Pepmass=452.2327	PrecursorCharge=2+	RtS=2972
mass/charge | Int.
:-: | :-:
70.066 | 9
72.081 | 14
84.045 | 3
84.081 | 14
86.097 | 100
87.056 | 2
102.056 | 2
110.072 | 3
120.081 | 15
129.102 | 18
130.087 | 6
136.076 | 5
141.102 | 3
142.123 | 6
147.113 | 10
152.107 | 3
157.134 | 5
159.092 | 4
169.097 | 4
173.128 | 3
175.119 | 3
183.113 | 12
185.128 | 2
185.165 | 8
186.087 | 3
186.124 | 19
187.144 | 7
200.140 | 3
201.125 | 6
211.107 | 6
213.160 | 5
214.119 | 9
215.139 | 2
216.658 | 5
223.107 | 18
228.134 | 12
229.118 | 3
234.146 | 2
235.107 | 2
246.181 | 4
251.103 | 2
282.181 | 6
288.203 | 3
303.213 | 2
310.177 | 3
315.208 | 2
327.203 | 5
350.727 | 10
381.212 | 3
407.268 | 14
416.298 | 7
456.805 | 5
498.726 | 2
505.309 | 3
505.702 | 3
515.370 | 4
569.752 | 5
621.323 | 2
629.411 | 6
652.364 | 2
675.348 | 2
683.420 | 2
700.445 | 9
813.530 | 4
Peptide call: LDWQDVK - 90%
PTMs: none; Calculated monoisotopic mass: 902.4498 Da; Bonds covered: 3 of 6; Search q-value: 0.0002; Taxon: Mus musculus; Neutral mass: 902.451 Da; Order taken from the database: L1-D2, W3-D5
Ions assigned: imm V at 72.081 | imm Q-NH3 at 84.045 | imm K-NH3 at 84.081 | imm L/I at 86.097 | y1-H2O at 129.102 | y1-NH3 at 130.087 | y1 at 147.113 | imm W at 159.092 | a2 at 201.125 | b2-H2O at 211.107 | b2 at 229.118 | y2 at 246.181 | y5 at 675.348

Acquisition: The biological material was derived from Mus musculus. Experimental condition: strain: NRAS-mutated mouse melanoma cells; material: cultured melanoma cells; medium: HAM F-12 with 10% fetal bovine serum; extract: anti-ARAF immunoprecipitation, on-bead tryptic digest. Proteolysis: trypsin. MS/MS on Q Exactive HF-X, fragmentation by HCD.